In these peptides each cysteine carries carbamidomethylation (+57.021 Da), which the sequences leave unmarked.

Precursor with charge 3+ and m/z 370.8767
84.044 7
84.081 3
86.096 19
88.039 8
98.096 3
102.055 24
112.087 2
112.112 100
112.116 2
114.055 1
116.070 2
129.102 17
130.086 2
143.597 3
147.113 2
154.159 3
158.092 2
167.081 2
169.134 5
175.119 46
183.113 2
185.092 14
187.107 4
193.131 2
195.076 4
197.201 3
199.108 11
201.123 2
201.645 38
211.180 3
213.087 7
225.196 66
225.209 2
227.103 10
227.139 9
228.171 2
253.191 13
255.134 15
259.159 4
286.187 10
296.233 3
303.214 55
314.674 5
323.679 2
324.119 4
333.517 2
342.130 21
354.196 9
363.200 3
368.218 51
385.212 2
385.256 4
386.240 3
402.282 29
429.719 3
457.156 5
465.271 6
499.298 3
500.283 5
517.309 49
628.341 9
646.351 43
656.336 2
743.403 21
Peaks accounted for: 84.044 (E-H2O immonium), 84.081 (K-NH3 immonium), 86.096 (L/I immonium), 88.039 (D immonium), 102.055 (E immonium), 112.087 (R-NH3 immonium), 112.112 (a1), 143.597 (y2-NH3++), 158.092 (y1-NH3), 175.119 (y1), 185.092 (int. DP-CO), 193.131 (y3-NH3++), 199.108 (int. PE-CO), 201.645 (y3++), 213.087 (int. DP), 225.196 (a2), 227.103 (int. PE), 228.171 (int. VK), 253.191 (b2), 259.159 (y4++), 286.187 (y2-NH3), 303.214 (y2), 314.674 (y5-H2O++), 323.679 (y5++), 324.119 (int. DPE-H2O), 342.130 (int. DPE), 363.200 (y6-H2O++), 368.218 (b3), 385.256 (y3-NH3), 402.282 (y3), 429.719 (y7++), 457.156 (int. DPED), 465.271 (b4), 499.298 (y4-H2O), 500.283 (y4-NH3), 517.309 (y4), 628.341 (y5-H2O), 646.351 (y5), 743.403 (y6)
Matches: {"[Delta:H(2)C(2)]-LLDPEDVKR": "90%"}
PTMs: an acetaldehyde adduct on the N-terminus; Calculated monoisotopic mass: 1109.6081 Da; Mass error: +0.2 ppm; Matched intensity: 87%; Backbone bonds with an ion: 7 of 8; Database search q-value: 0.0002; Precursor neutral mass: 1109.608 Da

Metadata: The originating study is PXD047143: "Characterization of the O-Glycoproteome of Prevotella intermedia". Taxon: Prevotella intermedia ATCC 25611 = DSM 20706. Conditions of this sample: strain: ATCC 25611. Digestion enzyme: trypsin. The mass spectrometer used was Orbitrap Fusion Lumos, with HCD as the fragmentation method.